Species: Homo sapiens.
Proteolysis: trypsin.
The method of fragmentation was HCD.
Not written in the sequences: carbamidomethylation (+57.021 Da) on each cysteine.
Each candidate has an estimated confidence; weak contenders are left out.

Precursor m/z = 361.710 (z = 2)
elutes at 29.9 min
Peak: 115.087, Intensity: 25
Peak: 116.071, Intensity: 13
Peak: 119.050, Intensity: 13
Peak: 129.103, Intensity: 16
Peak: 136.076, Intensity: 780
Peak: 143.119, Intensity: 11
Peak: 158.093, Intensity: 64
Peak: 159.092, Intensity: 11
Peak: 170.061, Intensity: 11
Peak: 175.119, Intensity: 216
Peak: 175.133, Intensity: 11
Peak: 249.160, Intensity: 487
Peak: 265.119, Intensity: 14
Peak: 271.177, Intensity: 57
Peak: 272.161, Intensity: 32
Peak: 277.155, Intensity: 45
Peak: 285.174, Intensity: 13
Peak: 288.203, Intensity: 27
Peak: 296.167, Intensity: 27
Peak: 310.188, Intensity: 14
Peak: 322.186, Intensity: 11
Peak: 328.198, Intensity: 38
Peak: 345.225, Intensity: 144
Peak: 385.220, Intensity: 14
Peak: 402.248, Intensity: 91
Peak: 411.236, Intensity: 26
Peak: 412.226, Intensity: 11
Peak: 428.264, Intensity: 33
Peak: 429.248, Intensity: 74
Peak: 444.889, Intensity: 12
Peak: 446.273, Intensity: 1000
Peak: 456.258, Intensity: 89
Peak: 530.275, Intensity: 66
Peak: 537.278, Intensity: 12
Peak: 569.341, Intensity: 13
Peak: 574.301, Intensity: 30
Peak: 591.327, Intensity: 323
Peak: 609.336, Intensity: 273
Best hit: LYTGLR (0.90)
Modifications: none
Theoretical neutral mass: 721.4123 Da
Explained intensity: 88%
Stretches of unproven order: none
Peak annotations: 175.119 (y1), 288.203 (y2), 345.225 (y3), 446.273 (y4), 609.336 (y5), 277.155 (b2), 158.093 (y1-NH3), 271.177 (y2-NH3), 328.198 (y3-NH3), 428.264 (y4-H2O), 429.248 (y4-NH3), 591.327 (y5-H2O), 296.167 (y5-H2O^2), 249.160 (a2), 265.119 (internal-YT), 272.161 (internal-TGL), 136.076 (imm Y)